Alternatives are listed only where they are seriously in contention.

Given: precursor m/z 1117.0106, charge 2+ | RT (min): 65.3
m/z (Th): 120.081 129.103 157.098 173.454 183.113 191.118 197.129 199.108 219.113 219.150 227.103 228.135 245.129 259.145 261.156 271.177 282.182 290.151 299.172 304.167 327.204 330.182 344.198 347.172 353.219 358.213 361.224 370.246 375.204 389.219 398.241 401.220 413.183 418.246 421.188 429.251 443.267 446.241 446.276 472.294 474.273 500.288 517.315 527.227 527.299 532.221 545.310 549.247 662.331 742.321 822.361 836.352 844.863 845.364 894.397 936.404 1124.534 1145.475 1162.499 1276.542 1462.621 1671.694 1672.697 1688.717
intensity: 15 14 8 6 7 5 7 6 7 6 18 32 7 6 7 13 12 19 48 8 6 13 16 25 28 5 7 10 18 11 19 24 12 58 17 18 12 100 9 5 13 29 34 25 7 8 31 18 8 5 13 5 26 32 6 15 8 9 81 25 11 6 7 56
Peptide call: GVAAFVPEWNPENC(+57.02)IQC(+57.02)NK (confidence 0.99)
Mods: carbamidomethylation on C14 and carbamidomethylation on C17 | Error: -1.1 ppm | Cleavages seen: 14 of 18 | Observed mass: 2232.007 Da
Annotated peaks:
mz,ion
120.081,Imm-F
129.103,a2
157.098,b2
191.118,int(AF-CO)
197.129,int(VP)
199.108,int(PE-CO)
219.113,int(AF)
227.103,int(PE)
228.135,b3
261.156,y2
271.177,a4
290.151,int(AAF)
299.172,b4
344.198,int(FVP)
389.219,int(VAAF)
413.183,int(PEW)
418.246,a5
421.188,y3
446.241,b5
517.315,a6
527.227,int(PEWN)
527.299,b6-H2O
532.221,y4-NH3
545.310,b6
549.247,y4
662.331,y5
742.321,int(PENC(+57.02)IQ)
822.361,y6
836.352,y13-NH3(2+)
844.863,y13(2+)
845.364,y13(2+) 13C
894.397,y14(2+)
936.404,y7
1145.475,y9-NH3
1162.499,y9
1276.542,y10
1462.621,y11
1671.694,y13-NH3
1672.697,y13-NH3 13C
1688.717,y13

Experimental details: Experimental condition: organism: mouse cecal microbiota; treatment: 100% U-13C glucose labelling; medium: deoxygenated M9 medium with 0.3 g/L sodium thioglycolate; setting: anaerobic incubation. Enzyme: trypsin. MS2 spectra: HCD, acquired on Orbitrap Fusion Lumos.